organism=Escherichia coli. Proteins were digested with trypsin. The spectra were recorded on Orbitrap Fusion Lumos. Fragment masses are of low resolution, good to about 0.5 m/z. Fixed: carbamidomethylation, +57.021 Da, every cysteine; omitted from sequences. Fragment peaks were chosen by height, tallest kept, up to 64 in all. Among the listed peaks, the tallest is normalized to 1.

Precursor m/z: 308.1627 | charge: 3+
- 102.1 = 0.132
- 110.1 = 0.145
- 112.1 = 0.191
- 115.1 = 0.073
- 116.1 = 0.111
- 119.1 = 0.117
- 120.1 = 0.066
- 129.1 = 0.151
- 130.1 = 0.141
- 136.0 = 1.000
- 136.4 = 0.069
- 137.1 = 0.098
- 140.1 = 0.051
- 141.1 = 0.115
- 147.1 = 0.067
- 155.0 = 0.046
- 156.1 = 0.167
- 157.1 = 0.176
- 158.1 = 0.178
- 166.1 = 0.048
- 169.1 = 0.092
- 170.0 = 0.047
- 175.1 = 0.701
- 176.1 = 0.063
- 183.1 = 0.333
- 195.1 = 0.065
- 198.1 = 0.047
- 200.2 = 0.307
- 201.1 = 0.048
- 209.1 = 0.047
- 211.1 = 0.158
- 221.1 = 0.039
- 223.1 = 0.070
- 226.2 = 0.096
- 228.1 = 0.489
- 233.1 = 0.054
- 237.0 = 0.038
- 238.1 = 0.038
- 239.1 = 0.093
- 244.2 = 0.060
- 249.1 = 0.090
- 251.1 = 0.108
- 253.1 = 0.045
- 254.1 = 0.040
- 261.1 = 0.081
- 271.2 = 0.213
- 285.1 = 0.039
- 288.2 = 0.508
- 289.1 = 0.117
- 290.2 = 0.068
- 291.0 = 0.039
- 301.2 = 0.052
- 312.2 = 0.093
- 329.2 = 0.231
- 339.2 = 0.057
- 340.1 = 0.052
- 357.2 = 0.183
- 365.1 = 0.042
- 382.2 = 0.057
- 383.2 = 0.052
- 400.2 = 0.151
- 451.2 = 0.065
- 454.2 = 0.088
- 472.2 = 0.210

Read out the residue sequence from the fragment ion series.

For the precursor at m/z 308.1627 in charge state 3+, the neutral mass is 921.466 Da.

y series (read from the C-terminus; start 19.018, water plus a proton):
y1 175.1: +156.1 = R
y2 288.2: +113.1 = L/I
y3 451.2: +163.0 = Y
The last y ion falls 471.3 short of MH+, which corresponds to a stretch of undetermined residues

In the b series, reading runs from the N-terminus and begins at a proton (1.007):
b2 228.1: +227.1 = a gap, perhaps A + R, or K/Q + V, or L/I + N
b3 357.2: +129.1 = E
b4 472.2: +115.0 = D
The whole peptide (MH+ - H2O) lies 432.3 above the last b ion, matching a stretch of undetermined residues

That gives <gap 227.1>EDYLR; these steps do not settle the rest. Each L may be isoleucine.

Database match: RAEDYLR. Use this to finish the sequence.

RA weighs 227.138, for the gap of 227.1.
Peptide mass: 921.467 Da (calculated).

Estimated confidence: 99%
Assigned peaks: a1 (129.1), imm(Y) (136.0), y1-H2O (157.1), y1-NH3 (158.1), y1 (175.1), a2 (200.2), b2-NH3 (211.1), b2 (228.1), y2-NH3 (271.2), y2 (288.2), a3 (329.2), b3 (357.2), y3 (451.2), b4-H2O (454.2), b4 (472.2)